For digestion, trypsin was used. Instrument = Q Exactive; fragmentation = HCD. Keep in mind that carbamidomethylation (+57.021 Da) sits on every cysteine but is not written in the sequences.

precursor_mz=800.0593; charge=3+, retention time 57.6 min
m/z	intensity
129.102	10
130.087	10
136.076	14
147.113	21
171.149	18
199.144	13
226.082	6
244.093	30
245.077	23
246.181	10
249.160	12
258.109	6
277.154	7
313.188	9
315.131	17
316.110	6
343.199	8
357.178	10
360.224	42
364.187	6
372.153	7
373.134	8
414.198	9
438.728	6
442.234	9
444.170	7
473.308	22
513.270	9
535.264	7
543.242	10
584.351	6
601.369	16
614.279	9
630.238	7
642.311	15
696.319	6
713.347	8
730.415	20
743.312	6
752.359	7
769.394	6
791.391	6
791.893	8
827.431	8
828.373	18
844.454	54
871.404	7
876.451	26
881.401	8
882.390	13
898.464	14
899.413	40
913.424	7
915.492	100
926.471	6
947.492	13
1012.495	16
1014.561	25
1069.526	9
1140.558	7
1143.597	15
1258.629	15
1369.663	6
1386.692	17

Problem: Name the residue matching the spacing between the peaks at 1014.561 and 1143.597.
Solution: The separation is 129.036, consistent with glutamate (E) at residue mass 129.043.

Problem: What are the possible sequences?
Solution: VVNEAEADALGADEVANEQINVK (0.99)

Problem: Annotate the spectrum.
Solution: 129.102 -> y1-H2O, 130.087 -> y1-NH3, 147.113 -> y1, 171.149 -> a2, 199.144 -> b2, 226.082 -> internal-NE-H2O, 244.093 -> internal-NE, 245.077 -> internal-DE, 246.181 -> y2, 258.109 -> internal-EQ, 313.188 -> b3, 315.131 -> internal-NEA, 343.199 -> y3-NH3, 357.178 -> internal-DALG, 360.224 -> y3, 372.153 -> internal-NEQ, 373.134 -> internal-GADE, 414.198 -> internal-VNEA, 442.234 -> b4, 473.308 -> y4, 513.270 -> b5, 601.369 -> y5, 642.311 -> b6, 696.319 -> b7-NH3, 713.347 -> b7, 730.415 -> y6, 827.431 -> y7-NH3, 828.373 -> b8, 844.454 -> y7, 881.401 -> b9-H2O, 882.390 -> b9-NH3, 898.464 -> y8-NH3, 899.413 -> b9, 915.492 -> y8, 1012.495 -> b10, 1014.561 -> y9, 1069.526 -> b11, 1140.558 -> b12, 1143.597 -> y10, 1258.629 -> y11, 1369.663 -> y13-NH3, 1386.692 -> y13

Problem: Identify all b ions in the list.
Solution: b2, b3, b4, b5, b6, b7, b8, b9, b10, b11 and b12.

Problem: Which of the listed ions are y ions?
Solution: y1, y2, y3, y4, y5, y6, y7, y8, y9, y10, y11 and y13.